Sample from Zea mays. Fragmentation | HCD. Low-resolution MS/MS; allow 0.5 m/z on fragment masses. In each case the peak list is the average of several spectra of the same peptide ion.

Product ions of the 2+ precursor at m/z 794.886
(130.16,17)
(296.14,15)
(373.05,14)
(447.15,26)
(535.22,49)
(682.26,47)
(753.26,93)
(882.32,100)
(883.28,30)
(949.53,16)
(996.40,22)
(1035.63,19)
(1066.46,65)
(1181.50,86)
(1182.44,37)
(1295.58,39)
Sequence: FFLDALEAFGTSDR
Match confidence: probable, 90%
Monoisotopic mass: 1587.7569 Da; Matched intensity: 75%; Source protein: Pentatricopeptide repeat-containing protein PPR5, chloroplastic (PPR5, A7LN87); Residues: 446-459; Taxon: Zea mays
Assignments:
535.22	y5
682.26	y6
753.26	y7
882.32	y8
1066.46	y10
1181.50	y11
883.28	y8 isotope
1182.44	y11 isotope